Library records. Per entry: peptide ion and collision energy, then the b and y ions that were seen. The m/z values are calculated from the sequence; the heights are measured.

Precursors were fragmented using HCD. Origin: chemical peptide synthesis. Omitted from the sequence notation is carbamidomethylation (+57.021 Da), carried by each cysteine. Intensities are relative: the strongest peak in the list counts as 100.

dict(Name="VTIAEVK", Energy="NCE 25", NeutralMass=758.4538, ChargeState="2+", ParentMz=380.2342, peak_list=[(147.113, 5.0, "y1"), (201.123, 35.0, "b2"), (246.181, 24.0, "y2"), (280.176, 4.0, "y5^2"), (330.700, 2.0, "y6^2"), (375.224, 6.0, "y3"), (385.245, 3.0, "b4"), (446.261, 36.0, "y4"), (514.287, 2.0, "b5"), (559.345, 100.0, "y5"), (660.393, 78.0, "y6")])

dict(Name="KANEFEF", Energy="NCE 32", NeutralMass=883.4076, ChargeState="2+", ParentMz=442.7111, peak_list=[(166.086, 100.0, "y1"), (200.139, 3.0, "b2"), (295.129, 2.0, "y2"), (314.182, 8.0, "b3"), (443.225, 29.0, "b4"), (590.293, 22.0, "b5"), (719.336, 13.0, "b6")])

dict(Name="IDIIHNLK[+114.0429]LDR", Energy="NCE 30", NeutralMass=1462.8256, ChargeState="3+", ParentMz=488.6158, peak_list=[(175.119, 15.0, "y1"), (229.118, 24.0, "b2"), (290.146, 5.0, "y2"), (342.202, 3.0, "b3"), (403.230, 11.0, "y3"), (505.281, 65.0, "y7^2"), (561.823, 27.0, "y8^2"), (618.365, 35.0, "y9^2"), (645.368, 10.0, "y4"), (675.878, 100.0, "y10^2"), (706.388, 4.0, "b6"), (758.452, 8.0, "y5"), (872.495, 31.0, "y6"), (1009.554, 19.0, "y7"), (1122.638, 3.0, "y8")])

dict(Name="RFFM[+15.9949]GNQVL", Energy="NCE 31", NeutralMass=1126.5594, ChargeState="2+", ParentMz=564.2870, peak_list=[(132.102, 11.0, "y1"), (231.170, 14.0, "y2"), (299.644, 14.0, "b4^2"), (304.177, 6.0, "b2"), (328.155, 4.0, "b5^2"), (385.176, 46.0, "b6^2"), (449.205, 71.0, "b7^2"), (451.245, 22.0, "b3"), (598.281, 43.0, "b4"), (655.302, 13.0, "b5"), (769.345, 37.0, "b6"), (897.404, 100.0, "b7"), (996.472, 11.0, "b8")])

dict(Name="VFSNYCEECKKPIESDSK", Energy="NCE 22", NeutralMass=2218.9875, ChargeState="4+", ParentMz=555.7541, peak_list=[(234.145, 13.0, "y2"), (247.144, 18.0, "b2"), (591.599, 2.0, "y14^3"), (629.613, 5.0, "y15^3"), (658.624, 100.0, "y16^3"), (662.957, 5.0, "b16^3"), (707.647, 28.0, "y17^3"), (886.895, 1.0, "y14^2")])

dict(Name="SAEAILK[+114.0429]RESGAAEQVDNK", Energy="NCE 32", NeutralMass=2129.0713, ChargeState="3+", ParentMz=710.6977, peak_list=[(131.081, 87.0, "y2^2"), (147.113, 11.0, "y1"), (159.076, 93.0, "b2"), (261.156, 64.0, "y2"), (288.119, 73.0, "b3"), (359.156, 73.0, "b4"), (376.183, 36.0, "y3"), (472.240, 17.0, "b5"), (475.251, 17.0, "y4"), (603.310, 14.0, "y5"), (652.315, 26.0, "y12^2"), (699.870, 3.0, "b13^2"), (732.352, 14.0, "y6"), (764.392, 6.0, "b14^2"), (773.384, 55.0, "y13^2"), (803.389, 19.0, "y7"), (827.462, 3.0, "b7"), (828.421, 3.0, "b15^2"), (829.926, 100.0, "y14^2"), (874.427, 6.0, "y8"), (877.955, 11.0, "b16^2"), (886.469, 61.0, "y15^2"), (921.987, 70.0, "y16^2"), (931.448, 18.0, "y9"), (986.508, 44.0, "y17^2"), (1018.480, 9.0, "y10"), (1112.606, 4.0, "b9")])

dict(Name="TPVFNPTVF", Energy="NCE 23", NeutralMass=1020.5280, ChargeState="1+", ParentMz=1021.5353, peak_list=[(199.108, 1.0, "b2"), (298.176, 4.0, "b3"), (445.245, 6.0, "b4"), (463.255, 27.0, "y4"), (559.287, 72.0, "b5"), (577.298, 15.0, "y5"), (656.340, 4.0, "b6"), (724.366, 8.0, "y6"), (757.388, 14.0, "b7"), (823.435, 1.0, "y7"), (856.456, 100.0, "b8"), (920.488, 2.0, "y8")])

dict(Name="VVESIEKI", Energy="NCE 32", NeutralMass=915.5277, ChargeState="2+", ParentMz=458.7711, peak_list=[(132.102, 8.0, "y1"), (199.144, 70.0, "b2"), (260.197, 63.0, "y2"), (328.187, 6.0, "b3"), (389.239, 32.0, "y3"), (393.224, 2.0, "b7^2"), (415.219, 2.0, "b4"), (502.324, 11.0, "y4"), (589.356, 39.0, "y5"), (718.398, 100.0, "y6"), (817.467, 32.0, "y7")])

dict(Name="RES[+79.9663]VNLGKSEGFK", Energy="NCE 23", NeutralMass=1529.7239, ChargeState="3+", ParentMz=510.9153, peak_list=[(147.113, 35.0, "y1"), (286.151, 21.0, "b2"), (294.181, 7.0, "y2"), (333.634, 9.0, "b5^2"), (348.190, 11.0, "y6^2"), (351.203, 38.0, "y3"), (376.701, 43.0, "y7^2"), (390.176, 11.0, "b6^2"), (433.243, 49.0, "y8^2"), (480.245, 8.0, "y4"), (482.734, 8.0, "b8^2"), (490.264, 23.0, "y9^2"), (526.250, 13.0, "b9^2"), (539.798, 32.0, "y10^2"), (567.277, 92.0, "y5"), (590.772, 23.0, "b10^2"), (619.282, 9.0, "b11^2"), (623.297, 16.0, "y11^2"), (666.261, 100.0, "b5"), (692.816, 25.0, "b12^2"), (695.372, 23.0, "y6"), (752.394, 97.0, "y7"), (779.345, 32.0, "b6"), (836.366, 29.0, "b7"), (865.478, 19.0, "y8")])

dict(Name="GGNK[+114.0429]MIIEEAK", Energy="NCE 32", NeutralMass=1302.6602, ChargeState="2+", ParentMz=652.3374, peak_list=[(115.050, 5.0, "b2"), (147.113, 19.0, "y1"), (218.150, 37.0, "y2"), (229.093, 7.0, "b3"), (347.193, 20.0, "y3"), (471.231, 21.0, "b4"), (476.235, 45.0, "y4"), (538.294, 15.0, "y8^2"), (589.319, 63.0, "y5"), (595.316, 40.0, "y9^2"), (602.271, 14.0, "b5"), (623.827, 17.0, "y10^2"), (702.403, 64.0, "y6"), (715.356, 15.0, "b6"), (828.440, 7.0, "b7"), (833.444, 100.0, "y7"), (957.482, 4.0, "b8"), (1075.582, 14.0, "y8"), (1086.525, 4.0, "b9"), (1157.562, 2.0, "b10"), (1189.625, 3.0, "y9")])

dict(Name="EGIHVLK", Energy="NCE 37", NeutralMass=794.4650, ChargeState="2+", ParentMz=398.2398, peak_list=[(147.113, 100.0, "y1"), (187.071, 10.2, "b2"), (248.666, 24.5, "y4^2"), (260.197, 42.8, "y2"), (359.265, 22.4, "y3"), (437.214, 26.5, "b4"), (496.324, 18.4, "y4"), (536.283, 8.2, "b5")])

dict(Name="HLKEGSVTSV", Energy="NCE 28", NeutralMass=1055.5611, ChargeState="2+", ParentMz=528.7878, peak_list=[(118.086, 13.0, "y1"), (205.118, 100.0, "y2"), (251.150, 56.0, "b2"), (306.166, 36.0, "y3"), (326.674, 1.0, "b6^2"), (376.208, 17.0, "b7^2"), (379.245, 5.0, "b3"), (405.234, 3.0, "y4"), (426.732, 68.0, "b8^2"), (470.248, 76.0, "b9^2"), (508.288, 7.0, "b4"), (549.288, 2.0, "y6"), (565.309, 6.0, "b5"), (652.341, 15.0, "b6"), (678.330, 3.0, "y7"), (751.410, 72.0, "b7"), (806.425, 59.0, "y8"), (852.457, 55.0, "b8"), (919.509, 36.0, "y9"), (939.489, 11.0, "b9")])